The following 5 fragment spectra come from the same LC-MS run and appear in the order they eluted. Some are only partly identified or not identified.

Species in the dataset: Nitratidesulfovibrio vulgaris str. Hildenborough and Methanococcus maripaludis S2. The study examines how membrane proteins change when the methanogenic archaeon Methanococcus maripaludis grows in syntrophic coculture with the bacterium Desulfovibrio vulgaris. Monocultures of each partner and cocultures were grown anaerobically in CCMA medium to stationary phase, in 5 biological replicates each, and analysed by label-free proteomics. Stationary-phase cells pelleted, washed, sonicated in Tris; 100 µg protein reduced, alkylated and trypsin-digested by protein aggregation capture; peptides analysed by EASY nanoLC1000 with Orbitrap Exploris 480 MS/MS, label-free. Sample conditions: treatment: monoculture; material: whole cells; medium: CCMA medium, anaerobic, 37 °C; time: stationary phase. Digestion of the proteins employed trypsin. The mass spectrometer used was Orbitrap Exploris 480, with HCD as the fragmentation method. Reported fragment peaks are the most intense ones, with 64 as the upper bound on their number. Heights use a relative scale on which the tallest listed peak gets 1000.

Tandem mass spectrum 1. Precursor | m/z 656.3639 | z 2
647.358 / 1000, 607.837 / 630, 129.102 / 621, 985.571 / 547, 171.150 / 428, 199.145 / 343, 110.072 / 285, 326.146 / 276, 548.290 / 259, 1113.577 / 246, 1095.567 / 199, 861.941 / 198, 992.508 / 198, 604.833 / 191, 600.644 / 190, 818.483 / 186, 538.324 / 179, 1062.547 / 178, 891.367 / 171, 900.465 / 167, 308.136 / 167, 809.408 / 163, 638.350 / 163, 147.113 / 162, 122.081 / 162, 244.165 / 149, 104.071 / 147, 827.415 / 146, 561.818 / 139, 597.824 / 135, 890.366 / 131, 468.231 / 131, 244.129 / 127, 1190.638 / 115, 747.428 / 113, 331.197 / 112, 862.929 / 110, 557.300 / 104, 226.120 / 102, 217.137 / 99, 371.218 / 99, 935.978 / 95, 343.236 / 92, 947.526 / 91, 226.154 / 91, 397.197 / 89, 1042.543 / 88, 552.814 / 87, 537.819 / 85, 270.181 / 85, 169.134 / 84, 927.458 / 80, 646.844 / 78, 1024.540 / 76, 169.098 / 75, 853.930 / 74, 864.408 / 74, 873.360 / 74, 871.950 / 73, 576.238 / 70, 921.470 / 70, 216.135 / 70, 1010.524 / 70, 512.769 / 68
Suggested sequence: TSHPAIATLGSQK at M+1
Confidence: likely
Identified fragments:
647.358 / 1000 <?>, 607.837 / 630 <?>, 129.102 / 621 <y1-H2O>, 985.571 / 547 <y10>, 171.150 / 428 <?>, 199.145 / 343 <?>, 110.072 / 285 <immonium H>, 326.146 / 276 <b3>, 548.290 / 259 <?>, 1113.577 / 246 <?>, 1095.567 / 199 <?>, 861.941 / 198 <?>, 992.508 / 198 <?>, 604.833 / 191 <?>, 600.644 / 190 <?>, 818.483 / 186 <?>, 538.324 / 179 <?>, 1062.547 / 178 <?>, 891.367 / 171 <?>, 900.465 / 167 <?>, 308.136 / 167 <b3-H2O>, 809.408 / 163 <?>, 638.350 / 163 <?>, 147.113 / 162 <y1>, 122.081 / 162 <?>, 244.165 / 149 <?>, 104.071 / 147 <?>, 827.415 / 146 <?>, 561.818 / 139 <y11++>, 597.824 / 135 <?>, 890.366 / 131 <?>, 468.231 / 131 <?>, 244.129 / 127 <?>, 1190.638 / 115 <?>, 747.428 / 113 <?>, 331.197 / 112 <?>, 862.929 / 110 <?>, 557.300 / 104 <?>, 226.120 / 102 <?>, 217.137 / 99 <?>, 371.218 / 99 <?>, 935.978 / 95 <?>, 343.236 / 92 <?>, 947.526 / 91 <?>, 226.154 / 91 <?>, 397.197 / 89 <?>, 1042.543 / 88 <?>, 552.814 / 87 <y11-H2O++>, 537.819 / 85 <?>, 270.181 / 85 <?>, 169.134 / 84 <?>, 927.458 / 80 <?>, 646.844 / 78 <precursor-H2O++>, 1024.540 / 76 <?>, 169.098 / 75 <?>, 853.930 / 74 <?>, 864.408 / 74 <?>, 873.360 / 74 <?>, 871.950 / 73 <?>, 576.238 / 70 <?>, 921.470 / 70 <?>, 216.135 / 70 <?>, 1010.524 / 70 <?>, 512.769 / 68 <?>

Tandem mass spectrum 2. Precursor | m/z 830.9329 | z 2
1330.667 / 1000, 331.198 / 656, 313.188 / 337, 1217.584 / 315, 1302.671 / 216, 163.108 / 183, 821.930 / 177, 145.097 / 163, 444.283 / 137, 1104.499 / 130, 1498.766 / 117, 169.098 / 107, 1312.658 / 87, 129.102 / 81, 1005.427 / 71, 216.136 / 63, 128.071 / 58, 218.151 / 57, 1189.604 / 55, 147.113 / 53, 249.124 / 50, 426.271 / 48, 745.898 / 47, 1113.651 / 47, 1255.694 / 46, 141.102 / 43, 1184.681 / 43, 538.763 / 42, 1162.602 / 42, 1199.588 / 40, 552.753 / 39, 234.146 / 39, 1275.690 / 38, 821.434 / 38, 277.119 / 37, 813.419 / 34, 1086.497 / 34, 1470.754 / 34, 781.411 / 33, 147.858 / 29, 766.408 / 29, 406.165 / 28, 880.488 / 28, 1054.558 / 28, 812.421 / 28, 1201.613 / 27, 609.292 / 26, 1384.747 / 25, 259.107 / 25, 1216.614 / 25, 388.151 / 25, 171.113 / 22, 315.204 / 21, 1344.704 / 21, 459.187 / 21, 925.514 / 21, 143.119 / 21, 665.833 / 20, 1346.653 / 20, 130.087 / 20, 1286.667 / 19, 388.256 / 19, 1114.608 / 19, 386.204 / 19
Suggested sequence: EFEAAGERDVILP[Oxidation]AK
Confidence: likely
Identified fragments:
1330.667 / 1000 <b12>, 331.198 / 656 <y3>, 313.188 / 337 <y3-H2O>, 1217.584 / 315 <b11>, 1302.671 / 216 <a12>, 163.108 / 183 <?>, 821.930 / 177 <precursor-H2O++>, 145.097 / 163 <?>, 444.283 / 137 <y4>, 1104.499 / 130 <b10>, 1498.766 / 117 <?>, 169.098 / 107 <?>, 1312.658 / 87 <b12-H2O>, 129.102 / 81 <y1-H2O>, 1005.427 / 71 <b9>, 216.136 / 63 <?>, 128.071 / 58 <?>, 218.151 / 57 <y2>, 1189.604 / 55 <?>, 147.113 / 53 <y1>, 249.124 / 50 <a2>, 426.271 / 48 <y4-H2O>, 745.898 / 47 <?>, 1113.651 / 47 <?>, 1255.694 / 46 <y12>, 141.102 / 43 <?>, 1184.681 / 43 <?>, 538.763 / 42 <?>, 1162.602 / 42 <?>, 1199.588 / 40 <?>, 552.753 / 39 <b10++>, 234.146 / 39 <?>, 1275.690 / 38 <?>, 821.434 / 38 <?>, 277.119 / 37 <b2>, 813.419 / 34 <?>, 1086.497 / 34 <b10-H2O>, 1470.754 / 34 <?>, 781.411 / 33 <?>, 147.858 / 29 <?>, 766.408 / 29 <y14++>, 406.165 / 28 <b3>, 880.488 / 28 <?>, 1054.558 / 28 <?>, 812.421 / 28 <?>, 1201.613 / 27 <?>, 609.292 / 26 <b11++>, 1384.747 / 25 <y13>, 259.107 / 25 <b2-H2O>, 1216.614 / 25 <?>, 388.151 / 25 <b3-H2O>, 171.113 / 22 <?>, 315.204 / 21 <?>, 1344.704 / 21 <?>, 459.187 / 21 <b4-H2O>, 925.514 / 21 <?>, 143.119 / 21 <?>, 665.833 / 20 <b12++>, 1346.653 / 20 <?>, 130.087 / 20 <y1-NH3>, 1286.667 / 19 <?>, 388.256 / 19 <?>, 1114.608 / 19 <?>, 386.204 / 19 <?>

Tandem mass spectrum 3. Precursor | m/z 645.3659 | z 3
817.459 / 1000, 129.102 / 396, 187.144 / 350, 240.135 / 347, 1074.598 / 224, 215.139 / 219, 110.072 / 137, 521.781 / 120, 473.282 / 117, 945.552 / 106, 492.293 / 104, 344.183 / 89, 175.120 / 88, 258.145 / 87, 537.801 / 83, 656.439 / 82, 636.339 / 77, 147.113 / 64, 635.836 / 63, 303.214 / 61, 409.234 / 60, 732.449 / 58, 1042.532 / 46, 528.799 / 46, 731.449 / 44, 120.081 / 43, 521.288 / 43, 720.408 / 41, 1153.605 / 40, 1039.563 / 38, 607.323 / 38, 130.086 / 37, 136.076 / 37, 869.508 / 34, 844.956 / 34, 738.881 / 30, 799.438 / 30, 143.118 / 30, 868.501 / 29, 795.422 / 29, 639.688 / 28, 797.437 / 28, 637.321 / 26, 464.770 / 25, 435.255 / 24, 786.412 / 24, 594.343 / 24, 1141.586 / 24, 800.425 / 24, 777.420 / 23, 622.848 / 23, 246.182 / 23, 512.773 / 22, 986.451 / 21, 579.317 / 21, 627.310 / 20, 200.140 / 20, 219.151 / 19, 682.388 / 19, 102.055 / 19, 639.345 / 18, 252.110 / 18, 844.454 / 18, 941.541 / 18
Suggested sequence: KAEELLDQN[Deamidated]VHPTIVVK
Confidence: toss-up
Other possibilities: KAEELLDQ[Deamidated]NVHPTIVVK, long shot
Identified fragments for the first candidate:
817.459 / 1000 <?>, 129.102 / 396 <y1-H2O>, 187.144 / 350 <?>, 240.135 / 347 <?>, 1074.598 / 224 <?>, 215.139 / 219 <?>, 110.072 / 137 <immonium H>, 521.781 / 120 <?>, 473.282 / 117 <?>, 945.552 / 106 <?>, 492.293 / 104 <?>, 344.183 / 89 <?>, 175.120 / 88 <?>, 258.145 / 87 <?>, 537.801 / 83 <?>, 656.439 / 82 <y6>, 636.339 / 77 <?>, 147.113 / 64 <y1>, 635.836 / 63 <?>, 303.214 / 61 <?>, 409.234 / 60 <?>, 732.449 / 58 <?>, 1042.532 / 46 <b9>, 528.799 / 46 <?>, 731.449 / 44 <?>, 120.081 / 43 <?>, 521.288 / 43 <?>, 720.408 / 41 <?>, 1153.605 / 40 <?>, 1039.563 / 38 <?>, 607.323 / 38 <?>, 130.086 / 37 <y1-NH3>, 136.076 / 37 <?>, 869.508 / 34 <?>, 844.956 / 34 <b15++>, 738.881 / 30 <b13++>, 799.438 / 30 <b7>, 143.118 / 30 <?>, 868.501 / 29 <?>, 795.422 / 29 <b14++>, 639.688 / 28 <precursor-NH3+++>, 797.437 / 28 <?>, 637.321 / 26 <?>, 464.770 / 25 <?>, 435.255 / 24 <?>, 786.412 / 24 <b14-H2O++>, 594.343 / 24 <?>, 1141.586 / 24 <b10>, 800.425 / 24 <?>, 777.420 / 23 <?>, 622.848 / 23 <?>, 246.182 / 23 <y2>, 512.773 / 22 <?>, 986.451 / 21 <?>, 579.317 / 21 <?>, 627.310 / 20 <?>, 200.140 / 20 <b2>, 219.151 / 19 <?>, 682.388 / 19 <y12++>, 102.055 / 19 <immonium E>, 639.345 / 18 <precursor-H2O+++>, 252.110 / 18 <?>, 844.454 / 18 <?>, 941.541 / 18 <?>

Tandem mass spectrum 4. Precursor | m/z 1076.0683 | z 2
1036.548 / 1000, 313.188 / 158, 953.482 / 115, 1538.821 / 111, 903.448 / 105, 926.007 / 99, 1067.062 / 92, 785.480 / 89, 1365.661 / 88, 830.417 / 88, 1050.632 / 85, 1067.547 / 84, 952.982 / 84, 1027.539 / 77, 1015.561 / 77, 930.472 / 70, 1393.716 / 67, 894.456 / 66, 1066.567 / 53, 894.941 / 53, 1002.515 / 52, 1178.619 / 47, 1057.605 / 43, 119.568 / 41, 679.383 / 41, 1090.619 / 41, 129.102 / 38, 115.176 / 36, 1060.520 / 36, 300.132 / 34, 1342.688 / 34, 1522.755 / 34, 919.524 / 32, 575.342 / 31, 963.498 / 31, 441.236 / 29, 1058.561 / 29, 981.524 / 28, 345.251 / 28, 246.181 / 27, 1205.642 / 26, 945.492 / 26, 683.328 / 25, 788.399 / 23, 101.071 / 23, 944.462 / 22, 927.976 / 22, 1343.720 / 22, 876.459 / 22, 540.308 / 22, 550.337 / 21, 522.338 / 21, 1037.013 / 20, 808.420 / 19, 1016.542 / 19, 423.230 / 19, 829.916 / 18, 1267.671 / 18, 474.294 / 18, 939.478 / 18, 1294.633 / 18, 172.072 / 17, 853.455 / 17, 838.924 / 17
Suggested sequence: GNQPSKPVHDSFAPLTEVVK at M+1
Confidence: near certain
Modifications: none
Bond coverage: 12 of 19
From protein: Coenzyme F420 hydrogenase subunit gamma (fruG, Q6LXG7)
Location: 99-118
Identified fragments:
1036.548 / 1000 <?>, 313.188 / 158 <int PSK>, 953.482 / 115 <b18++ isotope>, 1538.821 / 111 <y14>, 903.448 / 105 <b17++>, 926.007 / 99 <y17++>, 1067.062 / 92 <precursor-NH3++>, 785.480 / 89 <y7>, 1365.661 / 88 <b13>, 830.417 / 88 <b16-NH3++>, 1050.632 / 85 <?>, 1067.547 / 84 <?>, 952.982 / 84 <b18++>, 1027.539 / 77 <?>, 1015.561 / 77 <?>, 930.472 / 70 <?>, 1393.716 / 67 <?>, 894.456 / 66 <?>, 1066.567 / 53 <precursor-H2O++>, 894.941 / 53 <b17-NH3++>, 1002.515 / 52 <b19++>, 1178.619 / 47 <?>, 1057.605 / 43 <?>, 119.568 / 41 <?>, 679.383 / 41 <?>, 1090.619 / 41 <y10>, 129.102 / 38 <y1-H2O>, 115.176 / 36 <?>, 1060.520 / 36 <b10>, 300.132 / 34 <b3>, 1342.688 / 34 <?>, 1522.755 / 34 <?>, 919.524 / 32 <?>, 575.342 / 31 <y5>, 963.498 / 31 <?>, 441.236 / 29 <int PLTE>, 1058.561 / 29 <?>, 981.524 / 28 <y18-NH3++>, 345.251 / 28 <y3>, 246.181 / 27 <y2>, 1205.642 / 26 <y11>, 945.492 / 26 <b9>, 683.328 / 25 <b13++>, 788.399 / 23 <b15++>, 101.071 / 23 <immonium Q>, 944.462 / 22 <b18-NH3++>, 927.976 / 22 <?>, 1343.720 / 22 <?>, 876.459 / 22 <?>, 540.308 / 22 <int PLTEV>, 550.337 / 21 <?>, 522.338 / 21 <?>, 1037.013 / 20 <?>, 808.420 / 19 <?>, 1016.542 / 19 <?>, 423.230 / 19 <?>, 829.916 / 18 <b16-H2O++>, 1267.671 / 18 <?>, 474.294 / 18 <y4>, 939.478 / 18 <?>, 1294.633 / 18 <b12>, 172.072 / 17 <b2>, 853.455 / 17 <?>, 838.924 / 17 <b16++>

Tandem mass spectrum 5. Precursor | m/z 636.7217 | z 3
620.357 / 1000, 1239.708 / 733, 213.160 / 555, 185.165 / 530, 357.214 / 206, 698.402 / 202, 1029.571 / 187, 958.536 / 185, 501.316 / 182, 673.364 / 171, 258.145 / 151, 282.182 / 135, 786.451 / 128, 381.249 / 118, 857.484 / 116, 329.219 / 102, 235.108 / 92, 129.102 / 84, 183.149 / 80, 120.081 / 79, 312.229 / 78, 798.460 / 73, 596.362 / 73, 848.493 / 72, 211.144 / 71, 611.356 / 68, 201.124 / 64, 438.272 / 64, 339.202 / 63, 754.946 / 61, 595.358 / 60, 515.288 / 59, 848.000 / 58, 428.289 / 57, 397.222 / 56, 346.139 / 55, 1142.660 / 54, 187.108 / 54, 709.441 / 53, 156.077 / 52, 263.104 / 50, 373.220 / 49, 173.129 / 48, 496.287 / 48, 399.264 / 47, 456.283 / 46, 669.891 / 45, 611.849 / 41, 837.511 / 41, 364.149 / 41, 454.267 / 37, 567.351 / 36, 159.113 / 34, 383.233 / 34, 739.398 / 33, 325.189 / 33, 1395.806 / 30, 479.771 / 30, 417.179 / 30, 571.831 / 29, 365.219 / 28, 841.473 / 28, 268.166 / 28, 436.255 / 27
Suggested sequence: IVVSIGVPLATAIGDKPTR at M+1
Confidence: near certain
Modifications: none
Bond coverage: 14 of 18
From protein: NADP oxidoreductase, coenzyme F420-dependent (MMP1550, Q6LX04)
Location: 95-113
Identified fragments:
620.357 / 1000 <y12++>, 1239.708 / 733 <y12>, 213.160 / 555 <b2>, 185.165 / 530 <a2>, 357.214 / 206 <int VSIG>, 698.402 / 202 <y14++>, 1029.571 / 187 <y10>, 958.536 / 185 <y9>, 501.316 / 182 <y4>, 673.364 / 171 <y6>, 258.145 / 151 <int SIG>, 282.182 / 135 <int PLA>, 786.451 / 128 <y7>, 381.249 / 118 <b4-H2O>, 857.484 / 116 <y8>, 329.219 / 102 <?>, 235.108 / 92 <?>, 129.102 / 84 <?>, 183.149 / 80 <int PL-CO>, 120.081 / 79 <?>, 312.229 / 78 <b3>, 798.460 / 73 <y16++>, 596.362 / 73 <?>, 848.493 / 72 <?>, 211.144 / 71 <int PL>, 611.356 / 68 <y12-H2O++>, 201.124 / 64 <int SI>, 438.272 / 64 <?>, 339.202 / 63 <?>, 754.946 / 61 <y15++>, 595.358 / 60 <?>, 515.288 / 59 <y10++>, 848.000 / 58 <y17++>, 428.289 / 57 <?>, 397.222 / 56 <?>, 346.139 / 55 <?>, 1142.660 / 54 <y11>, 187.108 / 54 <int VS>, 709.441 / 53 <?>, 156.077 / 52 <?>, 263.104 / 50 <?>, 373.220 / 49 <y3>, 173.129 / 48 <int SI-CO>, 496.287 / 48 <?>, 399.264 / 47 <b4>, 456.283 / 46 <?>, 669.891 / 45 <y13++>, 611.849 / 41 <y12-NH3++>, 837.511 / 41 <?>, 364.149 / 41 <?>, 454.267 / 37 <int PLATA>, 567.351 / 36 <int PLATAI>, 159.113 / 34 <int VS-CO>, 383.233 / 34 <int PLAT>, 739.398 / 33 <?>, 325.189 / 33 <?>, 1395.806 / 30 <y14>, 479.771 / 30 <y9++>, 417.179 / 30 <?>, 571.831 / 29 <y11++>, 365.219 / 28 <?>, 841.473 / 28 <?>, 268.166 / 28 <?>, 436.255 / 27 <?>